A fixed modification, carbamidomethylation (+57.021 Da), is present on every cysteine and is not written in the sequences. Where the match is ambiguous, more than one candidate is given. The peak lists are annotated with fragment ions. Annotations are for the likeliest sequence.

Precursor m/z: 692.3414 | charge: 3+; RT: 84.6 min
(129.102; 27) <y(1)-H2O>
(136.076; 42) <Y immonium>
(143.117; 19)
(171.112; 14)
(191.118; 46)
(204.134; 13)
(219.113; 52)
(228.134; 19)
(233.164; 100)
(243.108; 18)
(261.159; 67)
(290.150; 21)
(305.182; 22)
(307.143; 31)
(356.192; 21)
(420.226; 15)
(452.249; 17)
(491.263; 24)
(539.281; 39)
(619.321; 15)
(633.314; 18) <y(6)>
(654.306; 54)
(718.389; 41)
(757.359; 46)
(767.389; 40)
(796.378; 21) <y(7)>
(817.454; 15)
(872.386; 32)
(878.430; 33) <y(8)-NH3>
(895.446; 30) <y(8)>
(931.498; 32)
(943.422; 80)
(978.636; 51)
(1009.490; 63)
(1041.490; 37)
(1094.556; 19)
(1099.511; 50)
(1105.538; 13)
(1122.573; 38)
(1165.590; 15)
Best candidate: AAANIVGFDSYAVYTQGEAK [60%]
Probable second peptide in the scan: IFINQIDSFTGK/2 at m/z 691.87, with y(2) 204.13, b(2) 261.16, y(3) 305.18, y(4) 452.25, y(5) 539.28, y(6) 654.31, y(7) 767.39, y(9) 1009.49, y(10) 1122.57

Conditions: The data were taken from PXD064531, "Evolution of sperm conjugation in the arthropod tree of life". Conditions of this sample: organism: Cuerna striata; material: spermatostyles (pooled from several males); extract: SDS-PAGE gel slice, in-gel tryptic digest; fraction: gel slice 2. Proteins were cut into peptides with trypsin. The mass spectrometer was Orbitrap Fusion Lumos.